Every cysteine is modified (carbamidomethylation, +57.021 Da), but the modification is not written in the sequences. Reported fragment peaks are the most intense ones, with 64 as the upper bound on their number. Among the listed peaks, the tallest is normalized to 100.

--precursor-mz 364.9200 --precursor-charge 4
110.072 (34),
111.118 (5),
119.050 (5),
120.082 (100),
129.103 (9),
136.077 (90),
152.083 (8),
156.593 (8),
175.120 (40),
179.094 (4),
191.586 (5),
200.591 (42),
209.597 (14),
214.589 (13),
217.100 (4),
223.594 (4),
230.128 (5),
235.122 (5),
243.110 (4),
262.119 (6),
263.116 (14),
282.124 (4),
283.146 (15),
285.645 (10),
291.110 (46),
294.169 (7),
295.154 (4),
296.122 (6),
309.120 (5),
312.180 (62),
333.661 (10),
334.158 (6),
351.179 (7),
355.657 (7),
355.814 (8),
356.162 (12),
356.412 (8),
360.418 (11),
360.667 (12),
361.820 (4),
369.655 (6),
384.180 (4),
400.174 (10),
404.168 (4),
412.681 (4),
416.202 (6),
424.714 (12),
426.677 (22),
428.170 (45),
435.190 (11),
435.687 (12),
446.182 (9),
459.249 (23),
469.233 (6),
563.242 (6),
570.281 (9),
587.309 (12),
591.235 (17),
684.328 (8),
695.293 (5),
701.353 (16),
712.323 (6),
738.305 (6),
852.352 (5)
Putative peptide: (+42.01)-HEHYFNQFHR
Conf.: 99%
Alternatives: none
Formula: C67H85N21O17; Calculated mass: 1455.6432 Da; Precursor error: +5.3 ppm; Explained intensity: 75%; Bonds covered: 8 of 9; Protein: Calreticulin-3 (CALR3, Q96L12); Order taken from the database: H1-E2
Ions assigned:
  110.07 immonium H
  120.08 immonium F
  136.08 immonium Y
  152.08 a1
  156.59 y2²⁺
  175.12 y1
  214.59 b3-H2O²⁺
  223.59 b3²⁺
  230.13 y3²⁺
  243.11 NQ internal
  262.12 FN internal
  285.65 y4-NH3²⁺
  291.11 b2-H2O
  294.17 y2-H2O
  295.15 y2-NH3
  296.12 b4-H2O²⁺
  309.12 b2
  312.18 y2
  351.18 y5²⁺
  360.42 precursor-H2O⁴⁺
  360.67 precursor-NH3⁴⁺
  369.66 b5-H2O²⁺
  416.20 y6-NH3²⁺
  424.71 y6²⁺
  426.68 b6-H2O²⁺
  428.17 b3-H2O
  435.69 b6²⁺
  446.18 b3
  459.25 y3
  570.28 y4-NH3
  587.31 y4
  591.24 b4-H2O
  684.33 y5-NH3
  701.35 y5
  738.31 b5-H2O
  852.35 b6-H2O

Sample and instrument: The sample is from Homo sapiens. Protease for the digest: trypsin. The peptide ions were fragmented by HCD.